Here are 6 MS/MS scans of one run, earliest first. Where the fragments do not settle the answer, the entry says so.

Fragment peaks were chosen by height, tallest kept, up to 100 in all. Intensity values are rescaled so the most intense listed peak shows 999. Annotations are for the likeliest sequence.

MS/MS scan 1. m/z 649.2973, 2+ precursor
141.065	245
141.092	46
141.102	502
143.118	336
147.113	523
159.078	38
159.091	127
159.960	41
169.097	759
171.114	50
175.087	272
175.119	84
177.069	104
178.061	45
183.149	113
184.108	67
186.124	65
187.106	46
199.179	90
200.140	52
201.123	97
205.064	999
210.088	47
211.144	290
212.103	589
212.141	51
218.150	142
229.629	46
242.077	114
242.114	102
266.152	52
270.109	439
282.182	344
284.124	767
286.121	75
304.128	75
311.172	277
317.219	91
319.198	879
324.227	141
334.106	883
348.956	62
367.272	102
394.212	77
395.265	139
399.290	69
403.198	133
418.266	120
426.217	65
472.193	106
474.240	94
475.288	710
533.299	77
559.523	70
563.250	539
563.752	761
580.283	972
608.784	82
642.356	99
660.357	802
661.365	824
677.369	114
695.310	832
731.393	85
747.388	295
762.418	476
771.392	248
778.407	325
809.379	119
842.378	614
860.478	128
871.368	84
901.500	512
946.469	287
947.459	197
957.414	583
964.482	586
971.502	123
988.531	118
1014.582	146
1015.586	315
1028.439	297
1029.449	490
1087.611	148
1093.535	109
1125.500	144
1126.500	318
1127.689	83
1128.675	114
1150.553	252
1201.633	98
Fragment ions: 141.065 (b2-CH4SO+), 147.113 (y1+), 159.091 (imm(W)), 177.069 (a2+), 200.140 (y2-H2O+), 201.123 (y2-NH3+), 205.064 (b2+), 218.150 (y2+), 270.109 (b3-CH4SO+), 319.198 (y3+), 334.106 (b3+), 418.266 (y4+), 474.240 (y8-NH3++), 475.288 (y5+), 661.365 (y6+), 762.418 (y7+), 946.469 (y8-H2O+), 947.459 (y8-NH3+), 964.482 (y8+), 1093.535 (y9+), 1150.553 (y10+)
Ranking:
1. M(ox)GEW(ox)TWGVTAK [0.70]
2. another sequence or form [0.30]
Observed mass: 1296.580 Da

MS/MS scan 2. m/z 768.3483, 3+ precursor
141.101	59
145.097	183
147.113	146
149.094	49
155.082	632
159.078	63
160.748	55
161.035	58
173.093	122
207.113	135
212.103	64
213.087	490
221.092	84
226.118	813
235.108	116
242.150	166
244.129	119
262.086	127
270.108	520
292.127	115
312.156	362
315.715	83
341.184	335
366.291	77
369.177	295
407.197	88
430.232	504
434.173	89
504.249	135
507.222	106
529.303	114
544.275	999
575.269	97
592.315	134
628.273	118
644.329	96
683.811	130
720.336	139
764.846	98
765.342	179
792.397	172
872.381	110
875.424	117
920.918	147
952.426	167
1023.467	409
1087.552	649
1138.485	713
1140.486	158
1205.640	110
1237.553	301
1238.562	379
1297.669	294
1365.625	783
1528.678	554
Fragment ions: 145.097 (a2+), 147.113 (y1+), 155.082 (b2-H2O+), 173.093 (b2+), 207.113 (int(AY-CO)), 213.087 (int(PD)), 221.092 (int(YG)), 226.118 (b3-H2O+), 235.108 (int(AY)), 244.129 (b3+), 270.108 (int(GPD)), 312.156 (int(PDV)), 369.177 (int(GPDV)), 407.197 (b4+), 592.315 (y4+), 764.846 (y13++), 765.342 (y13++ 13C), 792.397 (y6+), 952.426 (y7+), 1023.467 (y8+), 1138.485 (y9+), 1237.553 (y10+), 1238.562 (y10+ 13C), 1365.625 (y12+), 1528.678 (y13+)
Ranking:
1. ATAYGPDVYGAVDAC(cam)AEK(cam)MEK [0.75]
2. another sequence or form [0.25]
Observed mass: 2302.023 Da

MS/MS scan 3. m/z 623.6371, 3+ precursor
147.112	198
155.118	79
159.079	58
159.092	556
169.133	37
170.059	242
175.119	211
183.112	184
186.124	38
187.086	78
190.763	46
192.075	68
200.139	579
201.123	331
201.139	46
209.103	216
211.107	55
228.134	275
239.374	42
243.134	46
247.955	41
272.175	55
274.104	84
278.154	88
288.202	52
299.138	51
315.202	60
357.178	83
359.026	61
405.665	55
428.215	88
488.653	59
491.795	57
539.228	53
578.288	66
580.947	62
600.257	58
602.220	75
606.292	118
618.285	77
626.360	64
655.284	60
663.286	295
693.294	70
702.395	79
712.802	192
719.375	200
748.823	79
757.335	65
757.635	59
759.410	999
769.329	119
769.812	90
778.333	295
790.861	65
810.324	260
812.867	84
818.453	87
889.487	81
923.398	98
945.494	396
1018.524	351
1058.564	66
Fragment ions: 159.092 (imm(W)), 175.119 (y1+), 209.103 (b2+), 288.202 (y2+), 405.665 (b8++), 602.220 (int(PNGEGM(ox))), 663.286 (b7+), 702.395 (y5+), 759.410 (y6+), 790.861 (b14++), 810.324 (b8+), 923.398 (b9+), 945.494 (y7+), 1058.564 (y8+)
Ranking:
1. AHPNGEGM(ox)LWGEWVLR via the M+1 peak [0.99]
Elemental formula: C84H122N24O23S
Observed mass: 1867.889 Da (M+1 peak)

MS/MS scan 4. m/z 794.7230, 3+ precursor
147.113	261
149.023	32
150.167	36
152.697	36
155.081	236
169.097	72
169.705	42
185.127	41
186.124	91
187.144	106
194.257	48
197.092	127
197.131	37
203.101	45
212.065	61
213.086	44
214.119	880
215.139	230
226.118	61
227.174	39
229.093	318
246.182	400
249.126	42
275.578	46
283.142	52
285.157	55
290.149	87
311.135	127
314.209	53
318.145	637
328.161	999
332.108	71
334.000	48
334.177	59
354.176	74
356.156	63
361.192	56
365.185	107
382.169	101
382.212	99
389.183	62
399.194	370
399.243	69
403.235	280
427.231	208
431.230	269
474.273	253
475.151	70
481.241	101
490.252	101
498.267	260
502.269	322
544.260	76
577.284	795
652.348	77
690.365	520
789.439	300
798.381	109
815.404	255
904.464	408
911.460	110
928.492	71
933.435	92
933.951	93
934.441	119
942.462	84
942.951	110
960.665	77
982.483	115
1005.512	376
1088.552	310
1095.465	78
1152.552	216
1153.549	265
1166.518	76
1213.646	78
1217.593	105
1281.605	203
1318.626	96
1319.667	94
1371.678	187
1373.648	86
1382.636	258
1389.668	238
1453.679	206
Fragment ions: 147.113 (y1+), 155.081 (int(PG)), 169.097 (int(AP)), 185.127 (int(IA)), 186.124 (a2+), 197.092 (b2-NH3+), 214.119 (b2+), 226.118 (int(APG)), 229.093 (int(NN)), 246.182 (y2+), 285.157 (int(NVA)), 311.135 (b3-NH3+), 318.145 (int(PGY)), 328.161 (b3+), 332.108 (int(SED)), 334.177 (int(GYI)), 382.212 (int(NVAP)), 389.183 (int(APGY)), 427.231 (b4+), 431.230 (int(PGYI)), 481.241 (b5-NH3+), 490.252 (y4+), 498.267 (b5+), 502.269 (int(PGYIA)), 577.284 (y5+), 652.348 (b7+), 690.365 (y6+), 789.439 (y7+), 798.381 (b8-NH3+), 815.404 (b8+), 904.464 (y8+), 911.460 (b9-NH3+), 928.492 (b9+), 933.435 (y17-H2O++), 933.951 (y17-NH3++), 942.462 (y17++), 1005.512 (y9+), 1088.552 (y10-CH4SO+), 1152.552 (y10+), 1153.549 (y10+ 13C), 1217.593 (y11-CH4SO+), 1281.605 (y11+), 1382.636 (y12+), 1389.668 (y13-CH4SO+), 1453.679 (y13+)
Ranking:
1. VNNVAPGYIATEM(ox)TDVLSEDVK via the M+1 peak [0.99]
Elemental formula: C102H165N25O38S
Observed mass: 2381.147 Da (M+1 peak)

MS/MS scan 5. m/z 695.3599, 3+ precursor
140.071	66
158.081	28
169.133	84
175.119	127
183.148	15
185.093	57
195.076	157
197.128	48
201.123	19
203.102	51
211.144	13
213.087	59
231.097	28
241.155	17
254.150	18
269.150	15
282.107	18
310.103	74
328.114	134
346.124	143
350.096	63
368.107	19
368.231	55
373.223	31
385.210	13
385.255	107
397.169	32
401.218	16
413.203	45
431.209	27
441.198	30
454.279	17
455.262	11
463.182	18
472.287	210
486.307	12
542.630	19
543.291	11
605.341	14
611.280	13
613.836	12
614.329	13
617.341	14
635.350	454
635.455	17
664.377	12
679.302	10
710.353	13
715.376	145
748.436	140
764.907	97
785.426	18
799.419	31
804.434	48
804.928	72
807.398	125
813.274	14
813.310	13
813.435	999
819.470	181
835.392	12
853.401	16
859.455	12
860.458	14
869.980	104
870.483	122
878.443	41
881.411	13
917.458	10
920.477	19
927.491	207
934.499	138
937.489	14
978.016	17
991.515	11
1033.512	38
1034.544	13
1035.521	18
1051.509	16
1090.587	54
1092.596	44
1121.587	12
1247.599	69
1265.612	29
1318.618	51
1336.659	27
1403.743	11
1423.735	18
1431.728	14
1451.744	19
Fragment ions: -
Ranking: unidentified
Observed mass: 2083.058 Da

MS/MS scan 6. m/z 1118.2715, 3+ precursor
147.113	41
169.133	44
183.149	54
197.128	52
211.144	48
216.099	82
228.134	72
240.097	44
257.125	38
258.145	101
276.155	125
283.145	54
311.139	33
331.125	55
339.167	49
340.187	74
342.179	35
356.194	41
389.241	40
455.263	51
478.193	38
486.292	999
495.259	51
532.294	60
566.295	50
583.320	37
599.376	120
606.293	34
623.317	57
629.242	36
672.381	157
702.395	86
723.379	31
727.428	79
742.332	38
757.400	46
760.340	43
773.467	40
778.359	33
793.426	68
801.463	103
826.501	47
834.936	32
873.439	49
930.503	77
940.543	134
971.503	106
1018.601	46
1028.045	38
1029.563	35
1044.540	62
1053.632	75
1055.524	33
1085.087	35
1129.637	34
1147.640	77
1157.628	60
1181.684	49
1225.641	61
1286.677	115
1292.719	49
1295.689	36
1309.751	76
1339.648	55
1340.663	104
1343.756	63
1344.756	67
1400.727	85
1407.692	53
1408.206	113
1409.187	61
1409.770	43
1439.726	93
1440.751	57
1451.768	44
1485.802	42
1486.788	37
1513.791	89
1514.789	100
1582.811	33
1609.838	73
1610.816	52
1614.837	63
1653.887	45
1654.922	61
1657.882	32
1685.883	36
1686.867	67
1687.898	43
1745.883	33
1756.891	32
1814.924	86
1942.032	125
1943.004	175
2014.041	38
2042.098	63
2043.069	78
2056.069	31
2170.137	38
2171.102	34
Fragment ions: 147.113 (y1+), 183.149 (int(IP-CO)), 211.144 (int(IP)), 228.134 (int(NL)), 257.125 (int(QQ)), 258.145 (y2-H2O+), 276.155 (y2+), 340.187 (int(PIE)), 342.179 (int(NVQ)), 356.194 (int(QVQ)), 389.241 (y3+), 455.263 (int(QLNV)), 486.292 (y4+), 532.294 (b4+), 599.376 (y5+), 702.395 (b6+), 727.428 (y6+), 757.400 (b13++), 773.467 (a7+), 801.463 (b7+), 826.501 (y7+), 834.936 (b15-NH3++), 930.503 (b8+), 940.543 (y8+), 1044.540 (b9+), 1053.632 (y9+), 1129.637 (a10+), 1157.628 (b10+), 1181.684 (y10+), 1286.677 (b11+), 1292.719 (y11-NH3+), 1309.751 (y11+), 1400.727 (b12+), 1485.802 (a13+), 1513.791 (b13+), 1514.789 (b13+ 13C), 1614.837 (b14+), 1657.882 (a15+), 1685.883 (b15+), 1814.924 (b16+), 1943.004 (b17+), 2170.137 (b19+)
Ranking:
1. DRFIGLVENLENLTAEQVQQLNVQIPIEK via the M+2 peak [0.99]
Elemental formula: C148H244N40O48
Observed mass: 3351.793 Da (M+2 peak)

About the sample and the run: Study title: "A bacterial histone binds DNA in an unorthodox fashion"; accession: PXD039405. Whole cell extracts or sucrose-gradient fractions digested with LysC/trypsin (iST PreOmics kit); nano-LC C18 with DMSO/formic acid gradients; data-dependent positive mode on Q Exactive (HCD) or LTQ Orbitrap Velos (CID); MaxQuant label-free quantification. Sample details: organism: Bdellovibrio bacteriovorus; material: cells; extract: whole cell extract; method: Q Exactive, HCD, 120 min gradient. The digest was prepared with trypsin. The spectra were recorded with HCD fragmentation.